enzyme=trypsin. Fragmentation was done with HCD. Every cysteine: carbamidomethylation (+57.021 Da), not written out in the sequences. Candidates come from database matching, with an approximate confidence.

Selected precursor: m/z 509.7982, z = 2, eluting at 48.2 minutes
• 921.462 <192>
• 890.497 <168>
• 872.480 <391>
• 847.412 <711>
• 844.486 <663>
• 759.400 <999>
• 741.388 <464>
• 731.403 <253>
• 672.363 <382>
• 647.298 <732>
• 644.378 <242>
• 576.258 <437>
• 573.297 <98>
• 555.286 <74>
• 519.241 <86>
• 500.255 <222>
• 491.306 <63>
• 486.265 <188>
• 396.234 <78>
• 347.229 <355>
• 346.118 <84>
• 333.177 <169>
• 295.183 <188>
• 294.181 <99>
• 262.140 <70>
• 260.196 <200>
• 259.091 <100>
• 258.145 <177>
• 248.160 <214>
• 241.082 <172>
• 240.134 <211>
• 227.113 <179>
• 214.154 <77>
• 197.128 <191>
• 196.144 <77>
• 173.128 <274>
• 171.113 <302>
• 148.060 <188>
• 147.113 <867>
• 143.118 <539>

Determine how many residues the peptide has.
It contains 9 residues.

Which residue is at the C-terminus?
Lysine (K).

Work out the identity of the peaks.
y1 147.113, y2 260.196, y3 347.229, b4 486.265, b5 573.297, b6 672.363, b7 759.400, b8 872.480, b2-NH3 227.113, b5-H2O 555.286, b7-H2O 741.388, a7 731.403, a8 844.486

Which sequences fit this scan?
1) SRIESVSLK | very strong

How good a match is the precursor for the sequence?
The deviation from the calculated m/z of 509.7982 is 0.0 ppm.